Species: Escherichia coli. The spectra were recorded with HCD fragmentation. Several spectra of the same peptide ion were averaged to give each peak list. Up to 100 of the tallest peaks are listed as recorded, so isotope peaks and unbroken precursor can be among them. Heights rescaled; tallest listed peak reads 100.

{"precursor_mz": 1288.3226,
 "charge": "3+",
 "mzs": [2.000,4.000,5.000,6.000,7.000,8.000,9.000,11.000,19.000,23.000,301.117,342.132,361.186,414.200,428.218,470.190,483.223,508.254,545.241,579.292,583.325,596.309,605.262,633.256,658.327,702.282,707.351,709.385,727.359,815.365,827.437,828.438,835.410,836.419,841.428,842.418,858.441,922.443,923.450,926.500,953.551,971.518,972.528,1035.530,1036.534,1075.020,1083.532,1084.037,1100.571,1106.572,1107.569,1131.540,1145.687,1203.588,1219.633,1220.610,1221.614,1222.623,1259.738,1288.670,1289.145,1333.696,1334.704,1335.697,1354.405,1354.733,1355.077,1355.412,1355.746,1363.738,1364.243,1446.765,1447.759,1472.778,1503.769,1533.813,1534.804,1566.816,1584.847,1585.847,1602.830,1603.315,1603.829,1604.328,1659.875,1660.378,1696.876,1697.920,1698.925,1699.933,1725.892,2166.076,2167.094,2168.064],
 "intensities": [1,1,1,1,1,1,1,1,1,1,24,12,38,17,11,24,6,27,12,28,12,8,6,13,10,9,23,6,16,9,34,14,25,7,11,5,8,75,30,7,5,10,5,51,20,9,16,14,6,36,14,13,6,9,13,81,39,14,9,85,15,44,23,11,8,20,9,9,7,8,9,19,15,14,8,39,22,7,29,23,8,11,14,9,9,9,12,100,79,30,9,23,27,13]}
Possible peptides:
1. DNALMLSLLEENKLLPDEQYSLLNALSQQAFGER, probability 99%
Modifications: none; Theoretical neutral mass: 3861.9459 Da; Matched intensity: 73%
Peak annotations: 1697.92 is b15 | 1220.61 is y11 | 1698.93 is b15 13C | 922.44 is y8 | 1035.53 is y9 | 1333.70 is y12 | 1221.61 is y11 13C | 1533.81 is y14 | 361.19 is y3 | 1106.57 is y10 | 923.45 is y8 13C | 1699.93 is b15 13C2 | 1584.85 is b14 | 579.29 is y5 | 508.25 is y4 | 2167.09 is y19 13C | 835.41 is y7 | 470.19 is int. PDEQ | 301.12 is b3 | 707.35 is y6 | 2166.08 is y19 | 1334.70 is y12 13C | 1585.85 is b14 13C | 1534.80 is y14 13C | 1036.53 is y9 13C | 1446.77 is y13 | 414.20 is b4 | 1083.53 is y19(2+) | 1447.76 is y13 13C | 1107.57 is y10 13C | 1084.04 is y19(2+) 13C | 1222.62 is y11 13C2 | 633.26 is int. PDEQY | 2168.06 is y19 13C2 | 1696.88 is y15 | 342.13 is int. PDE | 545.24 is b5 | 1335.70 is y12 13C2 | 658.33 is b6 | 971.52 is b9 | 1203.59 is y11-17 | 1660.38 is y29(2+) 13C | 1659.88 is y29(2+) | 858.44 is b8 | 836.42 is y7 13C | 1566.82 is b14-18 | 1100.57 is b10 | 972.53 is b9 13C